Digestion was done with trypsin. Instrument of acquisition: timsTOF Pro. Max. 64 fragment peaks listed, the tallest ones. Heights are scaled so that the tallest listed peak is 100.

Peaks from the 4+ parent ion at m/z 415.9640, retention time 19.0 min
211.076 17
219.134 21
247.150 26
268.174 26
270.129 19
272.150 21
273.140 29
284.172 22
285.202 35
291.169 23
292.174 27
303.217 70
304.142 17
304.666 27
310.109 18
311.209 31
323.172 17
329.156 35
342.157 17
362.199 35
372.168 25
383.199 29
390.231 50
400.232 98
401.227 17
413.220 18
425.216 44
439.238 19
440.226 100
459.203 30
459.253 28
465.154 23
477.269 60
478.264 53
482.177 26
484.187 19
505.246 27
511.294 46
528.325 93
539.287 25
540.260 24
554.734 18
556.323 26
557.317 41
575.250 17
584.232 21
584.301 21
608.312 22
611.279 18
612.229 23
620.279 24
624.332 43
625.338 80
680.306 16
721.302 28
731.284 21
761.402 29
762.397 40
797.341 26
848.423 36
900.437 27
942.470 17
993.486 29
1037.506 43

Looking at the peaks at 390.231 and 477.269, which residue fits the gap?
Gap: 87.038 | Match: serine (S) | Residue mass: 87.032

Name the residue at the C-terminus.
Lysine, written K.

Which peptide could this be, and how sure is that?
KRN(+0.98)GVC(+57.02)PSHFSVGSK - high

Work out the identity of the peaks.
268.17 = b2-NH3, 285.20 = b2, 291.17 = y3, 329.16 = int. RN(+0.98)G, 372.17 = int. SHF, 383.20 = b3-NH3, 390.23 = y4, 400.23 = b3, 439.24 = b4-H2O, 440.23 = b4-NH3, 459.20 = int. SHFS, 459.25 = y5-H2O, 477.27 = y5, 528.33 = a5, 539.29 = b5-NH3, 556.32 = b5, 624.33 = y6, 680.31 = y13-NH3²⁺, 761.40 = y7, 848.42 = y8, 900.44 = b8, 1037.51 = b9

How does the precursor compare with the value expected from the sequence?
The mass error is +7.1 ppm, as the calculated m/z is 415.9611.